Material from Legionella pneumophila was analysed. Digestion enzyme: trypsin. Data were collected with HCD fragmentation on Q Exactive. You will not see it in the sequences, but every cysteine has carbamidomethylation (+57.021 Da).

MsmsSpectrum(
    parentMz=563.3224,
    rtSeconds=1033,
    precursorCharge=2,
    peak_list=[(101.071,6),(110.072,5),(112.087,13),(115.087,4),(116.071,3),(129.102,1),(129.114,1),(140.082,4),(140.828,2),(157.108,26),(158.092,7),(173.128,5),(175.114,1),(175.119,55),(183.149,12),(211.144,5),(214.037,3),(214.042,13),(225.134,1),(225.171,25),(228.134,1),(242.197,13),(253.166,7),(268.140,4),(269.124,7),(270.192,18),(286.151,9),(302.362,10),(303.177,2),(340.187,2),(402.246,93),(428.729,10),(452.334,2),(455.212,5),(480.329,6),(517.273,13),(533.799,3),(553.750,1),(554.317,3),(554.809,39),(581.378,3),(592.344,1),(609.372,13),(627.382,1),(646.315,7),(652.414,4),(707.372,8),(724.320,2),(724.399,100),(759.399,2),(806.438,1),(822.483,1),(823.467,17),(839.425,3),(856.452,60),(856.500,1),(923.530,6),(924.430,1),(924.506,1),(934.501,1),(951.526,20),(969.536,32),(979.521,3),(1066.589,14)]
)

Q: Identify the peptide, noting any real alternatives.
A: RIPLEDVQR
P(correct): 0.99

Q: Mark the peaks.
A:
imm Q	101.071
imm R-NH3	112.087
a1	129.114
y1-H2O	157.108
y1-NH3	158.092
y1	175.119
internal IP-CO	183.149
internal IP	211.144
internal VQ	228.134
a2	242.197
b2-NH3	253.166
b2	270.192
y2-NH3	286.151
y2	303.177
internal PLE	340.187
y3	402.246
y7^2+	428.729
a4	452.334
internal PLED	455.212
b4	480.329
y4	517.273
prec-H2O^2+	554.317
prec-NH3^2+	554.809
a5	581.378
b5-NH3	592.344
b5	609.372
y5	646.315
b6-NH3	707.372
b6	724.399
y6	759.399
b7-NH3	806.438
b7	823.467
y7-NH3	839.425
y7	856.452
a8	923.530
b8-NH3	934.501
b8	951.526
y8	969.536